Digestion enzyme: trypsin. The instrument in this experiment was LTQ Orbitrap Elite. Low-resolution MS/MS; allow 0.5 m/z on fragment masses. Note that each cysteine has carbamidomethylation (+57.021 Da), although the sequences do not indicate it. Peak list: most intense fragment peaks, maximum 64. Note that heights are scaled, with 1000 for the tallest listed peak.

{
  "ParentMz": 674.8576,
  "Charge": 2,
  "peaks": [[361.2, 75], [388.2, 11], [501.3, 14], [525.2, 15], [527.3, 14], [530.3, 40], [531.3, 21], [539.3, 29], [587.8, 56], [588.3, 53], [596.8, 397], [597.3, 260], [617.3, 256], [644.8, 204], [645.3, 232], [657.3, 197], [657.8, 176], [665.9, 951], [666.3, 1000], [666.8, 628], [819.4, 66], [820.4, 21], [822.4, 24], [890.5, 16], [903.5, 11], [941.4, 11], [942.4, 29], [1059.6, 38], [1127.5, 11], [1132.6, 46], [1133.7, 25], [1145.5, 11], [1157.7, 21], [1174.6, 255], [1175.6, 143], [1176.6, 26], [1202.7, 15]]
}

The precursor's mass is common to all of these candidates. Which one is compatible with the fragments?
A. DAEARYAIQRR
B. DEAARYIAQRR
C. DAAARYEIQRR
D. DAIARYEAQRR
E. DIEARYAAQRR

D, DAIARYEAQRR.

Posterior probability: 99%
Explained peaks: b5+ = 527.3; y4+ = 530.3; b10++ = 587.8; y10++ = 617.3; precursor-H2O++ = 666.3; b7+ = 819.4; b7+ isotope = 820.4; y6+ = 822.4; b8+ = 890.5; b10-NH3+ = 1157.7; b10+ = 1174.6; b10+ isotope = 1175.6